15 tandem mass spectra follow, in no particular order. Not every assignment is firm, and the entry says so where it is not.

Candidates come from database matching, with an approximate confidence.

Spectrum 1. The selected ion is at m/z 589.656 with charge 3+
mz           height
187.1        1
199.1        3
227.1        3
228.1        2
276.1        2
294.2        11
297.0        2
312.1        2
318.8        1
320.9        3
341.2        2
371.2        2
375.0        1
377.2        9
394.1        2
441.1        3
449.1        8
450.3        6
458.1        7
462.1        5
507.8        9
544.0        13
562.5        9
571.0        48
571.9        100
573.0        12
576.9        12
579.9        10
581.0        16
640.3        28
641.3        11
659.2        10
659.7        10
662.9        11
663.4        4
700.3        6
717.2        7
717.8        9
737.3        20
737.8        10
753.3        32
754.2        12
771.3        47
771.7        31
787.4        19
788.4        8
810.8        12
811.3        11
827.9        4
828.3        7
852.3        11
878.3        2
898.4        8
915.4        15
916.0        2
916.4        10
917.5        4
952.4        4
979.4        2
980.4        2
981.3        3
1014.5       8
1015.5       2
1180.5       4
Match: LLEVLKGFHSGSSQHK (good)
Residues the ladder does not order: E3-G7, F8-H15
Peaks accounted for:
a2: 199.1
b2: 227.1
b7^2: 377.2
y9^2: 507.8
b7: 753.3
b7+i: 754.2
y14^2: 771.3
b15^2: 810.8
y9: 1014.5
y9+i: 1015.5

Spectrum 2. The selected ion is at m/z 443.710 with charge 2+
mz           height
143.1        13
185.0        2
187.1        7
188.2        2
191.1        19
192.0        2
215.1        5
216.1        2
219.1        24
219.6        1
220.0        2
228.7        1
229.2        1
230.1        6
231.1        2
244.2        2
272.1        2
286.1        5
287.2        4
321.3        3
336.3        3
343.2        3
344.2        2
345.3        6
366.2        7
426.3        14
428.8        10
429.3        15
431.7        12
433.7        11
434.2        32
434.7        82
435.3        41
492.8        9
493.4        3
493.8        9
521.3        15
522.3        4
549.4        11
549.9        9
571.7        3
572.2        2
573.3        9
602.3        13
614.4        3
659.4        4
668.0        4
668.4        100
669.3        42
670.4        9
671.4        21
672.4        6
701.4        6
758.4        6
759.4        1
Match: SMFYNPK (tentative)
Peaks accounted for:
a2: 191.1
b2: 219.1
y2: 244.2
b3: 366.2
precursor-18^2: 434.7
y4: 521.3
y4+i: 522.3
y5: 668.4
y5+i: 669.3

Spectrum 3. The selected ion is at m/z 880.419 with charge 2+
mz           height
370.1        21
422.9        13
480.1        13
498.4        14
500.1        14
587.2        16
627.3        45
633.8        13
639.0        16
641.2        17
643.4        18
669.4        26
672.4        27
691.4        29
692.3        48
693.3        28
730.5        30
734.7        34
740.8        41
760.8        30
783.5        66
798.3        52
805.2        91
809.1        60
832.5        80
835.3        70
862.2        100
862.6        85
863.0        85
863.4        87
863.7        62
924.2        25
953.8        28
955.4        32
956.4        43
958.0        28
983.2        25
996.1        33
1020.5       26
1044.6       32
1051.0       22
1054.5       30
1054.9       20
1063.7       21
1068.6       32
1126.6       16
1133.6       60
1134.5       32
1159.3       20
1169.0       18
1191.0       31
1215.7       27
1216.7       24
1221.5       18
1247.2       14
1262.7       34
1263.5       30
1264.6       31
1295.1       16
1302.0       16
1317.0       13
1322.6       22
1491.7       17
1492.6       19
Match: SFGIPMMVVGGGGYTMR (good)
Residues the ladder does not order: S1-V9, G13-R17
Peaks accounted for:
y5: 627.3
y8: 798.3
b12: 1133.6
b12+i: 1134.5

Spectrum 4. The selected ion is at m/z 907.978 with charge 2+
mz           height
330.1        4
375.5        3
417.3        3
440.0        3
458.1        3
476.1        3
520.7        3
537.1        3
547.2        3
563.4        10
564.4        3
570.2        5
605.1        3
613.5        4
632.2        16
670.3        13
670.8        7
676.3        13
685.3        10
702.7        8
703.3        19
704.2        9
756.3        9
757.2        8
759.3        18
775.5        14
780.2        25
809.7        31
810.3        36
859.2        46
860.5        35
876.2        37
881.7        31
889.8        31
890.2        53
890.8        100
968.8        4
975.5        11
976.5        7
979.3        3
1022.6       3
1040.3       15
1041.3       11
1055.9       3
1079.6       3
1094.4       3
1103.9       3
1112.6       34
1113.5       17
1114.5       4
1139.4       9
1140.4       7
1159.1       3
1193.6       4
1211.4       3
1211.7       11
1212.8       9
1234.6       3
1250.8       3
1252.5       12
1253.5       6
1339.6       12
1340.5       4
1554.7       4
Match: STDGDKVHTVVLSTIDK (firm)
Residues the ladder does not order: S1-D3, G4-K6, T9-V10, T14-K17
Peaks accounted for:
b5-18: 458.1
b10^2: 520.7
y5: 563.4
y5+i: 564.4
b11^2: 570.2
y12^2 or b13^2: 670.3
y6: 676.3
b7-18: 685.3
b7: 703.3
b7+i: 704.2
y14^2: 756.3
y7: 775.5
y9: 975.5
y9+i: 976.5
b10: 1040.3
b10+i: 1041.3
y10: 1112.6
y10+i: 1113.5
b11: 1139.4
b11+i: 1140.4
y11-18: 1193.6
y11: 1211.7
y11+i: 1212.8
b12-18: 1234.6
b12: 1252.5
b12+i: 1253.5
b13: 1339.6
b13+i: 1340.5

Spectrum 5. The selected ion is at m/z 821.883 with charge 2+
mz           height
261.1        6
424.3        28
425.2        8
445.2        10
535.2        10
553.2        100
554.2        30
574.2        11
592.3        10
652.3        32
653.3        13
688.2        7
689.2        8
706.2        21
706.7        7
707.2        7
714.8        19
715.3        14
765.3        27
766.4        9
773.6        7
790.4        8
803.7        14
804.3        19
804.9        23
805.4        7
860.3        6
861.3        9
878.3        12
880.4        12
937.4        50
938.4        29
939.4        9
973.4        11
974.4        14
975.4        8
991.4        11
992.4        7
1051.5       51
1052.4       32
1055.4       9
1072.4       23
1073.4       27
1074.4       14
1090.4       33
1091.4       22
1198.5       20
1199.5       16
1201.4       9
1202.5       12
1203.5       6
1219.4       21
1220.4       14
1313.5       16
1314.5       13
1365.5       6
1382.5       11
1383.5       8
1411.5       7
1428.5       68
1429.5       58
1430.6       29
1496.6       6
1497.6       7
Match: TIDDFNGDLVEYNK (firm)
Residues the ladder does not order: T1-I2
Peaks accounted for:
y2: 261.1
y3: 424.3
y3+i: 425.2
b4: 445.2
y4-18: 535.2
y4: 553.2
y4+i: 554.2
b5-18: 574.2
b5: 592.3
y5: 652.3
y5+i: 653.3
b6-18: 688.2
b6-17: 689.2
b6: 706.2
y12^2: 714.8
y6: 765.3
y6+i: 766.4
b8-18: 860.3
b8-17: 861.3
b8: 878.3
y7: 880.4
y8: 937.4
y8+i: 938.4
b9-18: 973.4
b9-17: 974.4
b9-17+i: 975.4
b9: 991.4
b9+i: 992.4
y9: 1051.5
y9+i: 1052.4
b10-18: 1072.4
b10-17: 1073.4
b10-17+i: 1074.4
b10: 1090.4
b10+i: 1091.4
y10: 1198.5
y10+i: 1199.5
b11-18: 1201.4
b11-17: 1202.5
b11-17+i: 1203.5
b11: 1219.4
b11+i: 1220.4
y11: 1313.5
y11+i: 1314.5
b12-17: 1365.5
b12: 1382.5
b12+i: 1383.5
y12-17: 1411.5
y12: 1428.5
y12+i: 1429.5
b13: 1496.6
b13+i: 1497.6

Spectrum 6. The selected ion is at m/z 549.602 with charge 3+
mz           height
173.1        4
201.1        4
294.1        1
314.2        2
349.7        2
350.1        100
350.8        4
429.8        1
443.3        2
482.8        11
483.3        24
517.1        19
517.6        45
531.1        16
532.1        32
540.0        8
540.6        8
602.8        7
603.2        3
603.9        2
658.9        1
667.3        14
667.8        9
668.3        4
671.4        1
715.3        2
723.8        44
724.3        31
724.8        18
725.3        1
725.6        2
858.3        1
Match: SIIEDCKPPSTEEAK (good)
Peaks accounted for:
a2: 173.1
b4: 443.3
b9-18^2 or y13^3: 483.3
y11^2: 602.8
y12^2: 667.3
y13^2: 723.8

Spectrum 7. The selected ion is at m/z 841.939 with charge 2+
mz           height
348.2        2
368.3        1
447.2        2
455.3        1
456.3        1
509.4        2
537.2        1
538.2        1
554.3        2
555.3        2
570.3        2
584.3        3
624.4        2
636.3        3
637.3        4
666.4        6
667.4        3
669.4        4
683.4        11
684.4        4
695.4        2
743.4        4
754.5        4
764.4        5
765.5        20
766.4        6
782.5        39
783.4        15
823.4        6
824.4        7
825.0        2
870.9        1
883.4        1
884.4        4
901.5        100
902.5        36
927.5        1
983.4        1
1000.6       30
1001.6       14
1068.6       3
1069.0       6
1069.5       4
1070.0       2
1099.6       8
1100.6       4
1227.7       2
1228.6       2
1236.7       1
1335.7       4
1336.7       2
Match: LDLNQVVPNNEVSNK (good)
Residues the ladder does not order: L1-N4, P8-E11, S13-K15
Peaks accounted for:
y3: 348.2
b4: 456.3
b5: 584.3
b6-17: 666.4
b6-17+i: 667.4
b6: 683.4
b6+i: 684.4
a7: 754.5
b7-18: 764.4
b7-17: 765.5
b7-17+i: 766.4
b7: 782.5
b7+i: 783.4
y8-17: 884.4
y8: 901.5
y8+i: 902.5
y9: 1000.6
y9+i: 1001.6
y10: 1099.6
y10+i: 1100.6
y11: 1227.7
y11+i: 1228.6
b11: 1236.7
b12: 1335.7
b12+i: 1336.7

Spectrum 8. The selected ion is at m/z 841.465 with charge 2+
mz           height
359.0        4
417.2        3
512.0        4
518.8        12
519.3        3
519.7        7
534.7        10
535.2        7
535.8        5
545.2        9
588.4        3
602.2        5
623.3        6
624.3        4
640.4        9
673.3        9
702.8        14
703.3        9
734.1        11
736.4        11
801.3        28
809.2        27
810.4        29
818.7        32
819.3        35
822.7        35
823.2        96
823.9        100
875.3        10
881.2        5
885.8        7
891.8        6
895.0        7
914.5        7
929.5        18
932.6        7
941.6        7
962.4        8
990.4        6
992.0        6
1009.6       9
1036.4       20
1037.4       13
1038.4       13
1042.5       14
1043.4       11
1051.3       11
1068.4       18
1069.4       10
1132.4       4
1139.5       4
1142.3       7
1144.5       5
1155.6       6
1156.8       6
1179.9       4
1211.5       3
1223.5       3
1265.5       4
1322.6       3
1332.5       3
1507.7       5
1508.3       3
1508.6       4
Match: NLGELLLQQQQELR (good)
Residues the ladder does not order: N1-L5, E12-L13
Peaks accounted for:
y3: 417.2
y4: 545.2
b6-17: 623.3
b6: 640.4
y5: 673.3
b7-17: 736.4
y6: 801.3
y7: 929.5
b9: 1009.6
y8: 1042.5
y8+i: 1043.4
y9: 1155.6
b11: 1265.5
b13: 1507.7

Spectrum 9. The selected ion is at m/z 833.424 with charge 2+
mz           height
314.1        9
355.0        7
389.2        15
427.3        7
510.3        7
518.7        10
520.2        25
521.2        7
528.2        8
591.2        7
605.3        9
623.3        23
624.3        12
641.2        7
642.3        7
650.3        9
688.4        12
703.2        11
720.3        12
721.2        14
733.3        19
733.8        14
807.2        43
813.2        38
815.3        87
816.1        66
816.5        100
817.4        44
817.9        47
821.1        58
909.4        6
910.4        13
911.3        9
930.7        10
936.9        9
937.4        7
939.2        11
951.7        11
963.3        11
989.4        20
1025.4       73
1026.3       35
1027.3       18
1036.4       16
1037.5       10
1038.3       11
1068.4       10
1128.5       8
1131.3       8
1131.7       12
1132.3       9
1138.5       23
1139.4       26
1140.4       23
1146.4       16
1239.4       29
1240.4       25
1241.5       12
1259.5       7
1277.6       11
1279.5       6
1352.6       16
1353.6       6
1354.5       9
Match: SLILTLDCSEAMLEK (good)
Peaks accounted for:
b3: 314.1
y3: 389.2
b4: 427.3
b5-18: 510.3
y4: 520.2
y4+i: 521.2
b5: 528.2
y5: 591.2
b6-18: 623.3
b6-18+i: 624.3
b6: 641.2
y6: 720.3
y13^2: 733.3
y7: 807.2
y8: 910.4
y8+i: 911.3
y9: 1025.4
y9+i: 1026.3
b11-18: 1128.5
y10: 1138.5
b11: 1146.4
y11: 1239.4
y11+i: 1240.4
b12-18: 1259.5
b12: 1277.6
y12: 1352.6
y12+i: 1353.6

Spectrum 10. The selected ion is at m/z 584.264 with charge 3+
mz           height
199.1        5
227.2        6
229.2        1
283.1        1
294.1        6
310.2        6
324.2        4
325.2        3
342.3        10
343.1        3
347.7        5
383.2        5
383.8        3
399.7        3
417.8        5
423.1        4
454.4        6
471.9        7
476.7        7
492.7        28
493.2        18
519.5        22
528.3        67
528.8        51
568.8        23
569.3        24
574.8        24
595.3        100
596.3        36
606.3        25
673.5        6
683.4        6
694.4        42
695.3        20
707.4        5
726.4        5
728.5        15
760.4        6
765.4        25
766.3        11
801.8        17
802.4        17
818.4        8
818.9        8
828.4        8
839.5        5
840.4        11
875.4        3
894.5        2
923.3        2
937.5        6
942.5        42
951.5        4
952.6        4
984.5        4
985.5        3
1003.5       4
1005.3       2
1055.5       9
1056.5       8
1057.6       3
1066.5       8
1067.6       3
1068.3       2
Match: LQDYMDKYMNQSSK (good)
Residues the ladder does not order: L1-D6, M9-K14
Peaks accounted for:
y8^2: 493.2
y6: 694.4
y6+i: 695.3
y7-17: 840.4
b7: 894.5

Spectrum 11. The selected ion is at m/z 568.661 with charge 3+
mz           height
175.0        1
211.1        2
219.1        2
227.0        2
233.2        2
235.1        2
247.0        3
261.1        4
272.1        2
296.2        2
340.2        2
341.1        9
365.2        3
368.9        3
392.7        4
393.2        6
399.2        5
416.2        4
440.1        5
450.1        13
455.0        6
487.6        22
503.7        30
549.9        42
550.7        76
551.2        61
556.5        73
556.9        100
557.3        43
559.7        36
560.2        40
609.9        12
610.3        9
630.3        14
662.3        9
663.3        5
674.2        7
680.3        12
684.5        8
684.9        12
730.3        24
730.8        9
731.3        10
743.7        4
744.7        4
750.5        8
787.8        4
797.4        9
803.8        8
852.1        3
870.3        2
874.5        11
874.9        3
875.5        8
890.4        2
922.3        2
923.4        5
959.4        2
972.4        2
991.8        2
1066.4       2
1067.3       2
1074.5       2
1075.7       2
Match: EPLQVLPPTVVDQIR (firm)
Residues the ladder does not order: L3-L6, V11-D12, Q13-R15
Peaks accounted for:
b2: 227.0
y6^2: 365.2
y3-17: 399.2
y3: 416.2
b4-18: 450.1
y10-18^2: 560.2
y11-18^2: 609.9
y5: 630.3
b6-18: 662.3
b6: 680.3
y13-18^2 or y13-17^2: 730.8
y14^2: 787.8
b8: 874.5
b10: 1074.5

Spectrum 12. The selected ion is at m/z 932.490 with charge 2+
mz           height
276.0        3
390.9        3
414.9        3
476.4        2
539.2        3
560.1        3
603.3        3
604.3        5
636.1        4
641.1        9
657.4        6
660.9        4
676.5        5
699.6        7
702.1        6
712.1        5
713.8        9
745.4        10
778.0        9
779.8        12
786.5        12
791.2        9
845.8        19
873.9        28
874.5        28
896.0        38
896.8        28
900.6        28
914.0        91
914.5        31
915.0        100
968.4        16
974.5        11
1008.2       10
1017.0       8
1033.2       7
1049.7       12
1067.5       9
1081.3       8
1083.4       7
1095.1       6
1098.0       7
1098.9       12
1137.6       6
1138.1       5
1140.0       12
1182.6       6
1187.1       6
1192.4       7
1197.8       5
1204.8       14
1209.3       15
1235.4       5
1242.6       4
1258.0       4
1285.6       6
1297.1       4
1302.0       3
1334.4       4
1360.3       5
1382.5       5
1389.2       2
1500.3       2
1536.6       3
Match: SLHVMNTLIHDQEKAK (good)
Residues the ladder does not order: S1-N6, T7-L8, I9-D11, Q12-K16
Peaks accounted for:
y5: 603.3
y8: 968.4
y10: 1182.6

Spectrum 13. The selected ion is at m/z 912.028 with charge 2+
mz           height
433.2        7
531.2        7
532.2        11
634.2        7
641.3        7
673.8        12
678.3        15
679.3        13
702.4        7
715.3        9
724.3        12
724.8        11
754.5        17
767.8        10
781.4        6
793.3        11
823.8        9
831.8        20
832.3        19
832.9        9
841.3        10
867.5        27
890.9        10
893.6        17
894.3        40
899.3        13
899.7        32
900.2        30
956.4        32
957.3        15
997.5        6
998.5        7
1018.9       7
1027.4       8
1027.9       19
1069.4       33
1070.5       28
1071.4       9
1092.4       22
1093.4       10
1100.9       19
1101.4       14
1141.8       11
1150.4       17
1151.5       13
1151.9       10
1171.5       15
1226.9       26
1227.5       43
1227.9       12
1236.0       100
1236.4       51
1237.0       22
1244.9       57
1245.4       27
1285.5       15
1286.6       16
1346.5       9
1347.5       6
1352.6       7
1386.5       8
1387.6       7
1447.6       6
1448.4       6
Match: MLLLGLLIYNFVAGSAK (good)
Residues the ladder does not order: M1-L4, G5-L6, N10-F11, A13-K17
Peaks accounted for:
y5: 433.2
y6: 532.2
b6: 641.3
b7: 754.5
y8: 793.3
b8: 867.5
y9: 956.4
y9+i: 957.3
y10: 1069.4
y10+i: 1070.5
y13: 1352.6
y14-18: 1447.6
y14-18+i: 1448.4

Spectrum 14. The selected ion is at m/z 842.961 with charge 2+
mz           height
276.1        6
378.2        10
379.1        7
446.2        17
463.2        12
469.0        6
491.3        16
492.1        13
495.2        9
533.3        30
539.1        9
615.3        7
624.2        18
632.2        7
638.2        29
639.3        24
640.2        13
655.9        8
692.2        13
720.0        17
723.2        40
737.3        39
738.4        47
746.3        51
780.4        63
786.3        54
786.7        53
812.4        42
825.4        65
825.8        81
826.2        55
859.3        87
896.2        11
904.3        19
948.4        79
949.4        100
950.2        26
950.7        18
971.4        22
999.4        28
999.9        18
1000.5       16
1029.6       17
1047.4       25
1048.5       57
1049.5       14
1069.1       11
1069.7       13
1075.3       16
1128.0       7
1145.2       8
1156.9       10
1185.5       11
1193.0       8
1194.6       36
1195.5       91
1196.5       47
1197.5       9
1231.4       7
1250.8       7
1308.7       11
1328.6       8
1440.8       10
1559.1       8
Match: FVMIFVPYWLLEK (good)
Residues the ladder does not order: F1-V2, P7-L11, E12-K13
Peaks accounted for:
y2: 276.1
b3: 378.2
a4: 463.2
b4: 491.3
b5: 638.2
y11^2: 720.0
b6: 737.3
y7: 948.4
y8: 1047.4
y9: 1194.6

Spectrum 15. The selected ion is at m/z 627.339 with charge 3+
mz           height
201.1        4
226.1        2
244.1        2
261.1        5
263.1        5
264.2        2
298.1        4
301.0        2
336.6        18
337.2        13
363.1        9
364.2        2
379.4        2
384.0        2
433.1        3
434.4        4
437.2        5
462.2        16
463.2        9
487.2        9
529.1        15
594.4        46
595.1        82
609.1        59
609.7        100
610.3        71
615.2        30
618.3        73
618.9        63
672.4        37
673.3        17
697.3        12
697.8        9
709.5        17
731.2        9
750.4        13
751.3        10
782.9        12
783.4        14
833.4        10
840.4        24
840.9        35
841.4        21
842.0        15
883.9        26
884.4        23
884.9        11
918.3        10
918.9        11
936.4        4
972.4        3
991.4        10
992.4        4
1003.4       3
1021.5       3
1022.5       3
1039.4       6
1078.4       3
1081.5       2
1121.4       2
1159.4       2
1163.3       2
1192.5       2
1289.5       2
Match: LSDFKIETSKEDLINK (good)
Residues the ladder does not order: K5-E7, T8-S9, E11-D12, N15-K16
Peaks accounted for:
b2: 201.1
y2: 261.1
b3-18: 298.1
y4: 487.2
b12^2: 697.3
y12^2: 709.5
y6: 731.2
y13^2: 783.4
b7: 833.4
y14^2: 840.9
y15^2: 883.9
b9: 1021.5

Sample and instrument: The specimen is from Saccharomyces cerevisiae. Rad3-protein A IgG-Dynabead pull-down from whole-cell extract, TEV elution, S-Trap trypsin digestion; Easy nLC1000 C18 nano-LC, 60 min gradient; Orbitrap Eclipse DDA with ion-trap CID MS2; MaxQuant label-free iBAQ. The peptides come from proteins digested with trypsin. Spectrometer: Orbitrap Eclipse. Fragments were measured at unit resolution, so match them within 0.5 m/z.